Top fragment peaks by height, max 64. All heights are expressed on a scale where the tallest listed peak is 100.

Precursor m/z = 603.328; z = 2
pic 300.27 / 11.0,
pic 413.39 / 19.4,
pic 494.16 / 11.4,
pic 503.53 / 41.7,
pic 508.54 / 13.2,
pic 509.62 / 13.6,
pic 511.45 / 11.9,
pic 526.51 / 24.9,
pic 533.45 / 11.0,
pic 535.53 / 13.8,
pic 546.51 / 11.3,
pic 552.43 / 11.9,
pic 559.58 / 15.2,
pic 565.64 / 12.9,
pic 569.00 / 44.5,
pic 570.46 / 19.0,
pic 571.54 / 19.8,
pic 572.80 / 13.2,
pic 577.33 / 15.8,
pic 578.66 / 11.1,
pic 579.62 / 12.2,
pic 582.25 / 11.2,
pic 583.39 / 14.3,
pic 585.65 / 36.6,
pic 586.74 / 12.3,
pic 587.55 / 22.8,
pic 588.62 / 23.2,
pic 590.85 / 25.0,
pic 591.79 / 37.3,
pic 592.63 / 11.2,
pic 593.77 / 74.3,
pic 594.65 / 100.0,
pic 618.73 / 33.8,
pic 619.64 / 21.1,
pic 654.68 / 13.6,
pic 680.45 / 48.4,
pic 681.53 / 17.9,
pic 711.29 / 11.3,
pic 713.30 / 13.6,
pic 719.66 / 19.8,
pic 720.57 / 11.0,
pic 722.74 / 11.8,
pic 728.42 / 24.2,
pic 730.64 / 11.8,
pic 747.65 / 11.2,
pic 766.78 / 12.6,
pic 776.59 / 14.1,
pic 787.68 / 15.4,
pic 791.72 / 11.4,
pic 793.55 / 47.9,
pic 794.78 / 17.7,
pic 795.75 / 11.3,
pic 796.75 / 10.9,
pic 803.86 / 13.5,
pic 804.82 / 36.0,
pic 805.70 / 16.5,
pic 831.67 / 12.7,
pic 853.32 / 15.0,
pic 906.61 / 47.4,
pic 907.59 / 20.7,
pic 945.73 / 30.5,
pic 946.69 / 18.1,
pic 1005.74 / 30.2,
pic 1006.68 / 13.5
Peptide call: SLVLIDVM[Oxidation]GDK (confidence 99%)
Modified residues: oxidation on M8 | Chemical formula: C52H92N12O18S | Theoretical neutral mass: 1204.6373 Da | Matched intensity: 32%
Fragment matches:
| m/z | ion |
|---|---|
| 594.65 | prec-H2O++ |
| 680.45 | y6+ |
| 793.55 | y7+ |
| 906.61 | y8+ |
| 503.53 | y9++ |
| 1005.74 | y9+ |
| 526.51 | b5+ |
| 907.59 | y8+ isotope |
| 413.39 | b4+ |
| 681.53 | y6+ isotope |
| 1006.68 | y9+ isotope |
| 508.54 | b5-H2O+ |
| 300.27 | b3+ |

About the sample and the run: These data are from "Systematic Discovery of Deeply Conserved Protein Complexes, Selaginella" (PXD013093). Sample from Selaginella moellendorffii. Conditions of this sample: run type: fraction series; material: green tissue; extract: native protein extract, size exclusion chromatography; fraction: SEC fraction 23. Peptides were generated by digestion with trypsin. Data were collected on Orbitrap Fusion Lumos. Low-resolution MS/MS; allow 0.5 m/z on fragment masses.